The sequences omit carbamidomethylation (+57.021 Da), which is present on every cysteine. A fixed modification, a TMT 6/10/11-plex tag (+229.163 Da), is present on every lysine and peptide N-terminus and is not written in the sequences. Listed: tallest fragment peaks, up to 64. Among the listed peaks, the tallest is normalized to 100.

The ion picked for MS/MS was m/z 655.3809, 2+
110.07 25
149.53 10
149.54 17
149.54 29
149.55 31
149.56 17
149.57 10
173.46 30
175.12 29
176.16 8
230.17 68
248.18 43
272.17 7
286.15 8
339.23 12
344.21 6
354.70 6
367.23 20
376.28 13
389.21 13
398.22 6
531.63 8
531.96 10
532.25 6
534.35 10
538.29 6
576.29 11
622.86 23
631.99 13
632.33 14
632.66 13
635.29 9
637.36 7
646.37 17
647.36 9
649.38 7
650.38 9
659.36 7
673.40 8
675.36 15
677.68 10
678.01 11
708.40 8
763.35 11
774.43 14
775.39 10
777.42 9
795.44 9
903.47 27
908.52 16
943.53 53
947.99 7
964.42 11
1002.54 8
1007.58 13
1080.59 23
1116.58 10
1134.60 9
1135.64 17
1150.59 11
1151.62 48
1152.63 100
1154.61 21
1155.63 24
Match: HGNVASLVQR
Probability correct: 0.99
Other possibilities: -
Backbone bonds with an ion: 8 of 9
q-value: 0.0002
Protein: CD2-associated protein (CD2AP, Q9Y5K6)
Residues: 75-84
Organism: Homo sapiens
Neutral mass: 1308.747 Da
Order not shown by the fragments: G2-N3
Assigned peaks:
230.17 → tag ion
943.53 → y9
175.12 → y1
110.07 → imm H
367.23 → b1
1135.64 → b9
646.37 → precursor-H2O 2+
908.52 → b7
389.21 → b6-H2O 2+
1007.58 → b8
339.23 → a1
795.44 → b6
777.42 → b6-H2O
708.40 → b5
286.15 → y2-NH3
673.40 → y6
637.36 → b4
398.22 → b6 2+
354.70 → b5 2+
538.29 → b3
Apparently also in the isolation window: EEM[Oxidation]QSNVEVVHTYR/3 at m/z 655.99, with y4 576.29, b3 635.29, y5 675.36, b4 763.35, y6 774.43, y7 903.47, y8 1002.54, y9 1116.58

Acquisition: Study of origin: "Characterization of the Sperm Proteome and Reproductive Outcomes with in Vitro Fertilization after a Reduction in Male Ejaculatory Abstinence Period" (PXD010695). Sampled organism(s): Homo sapiens. The digestion used trypsin. Instrument used: Orbitrap Fusion. Fragmentation used: HCD.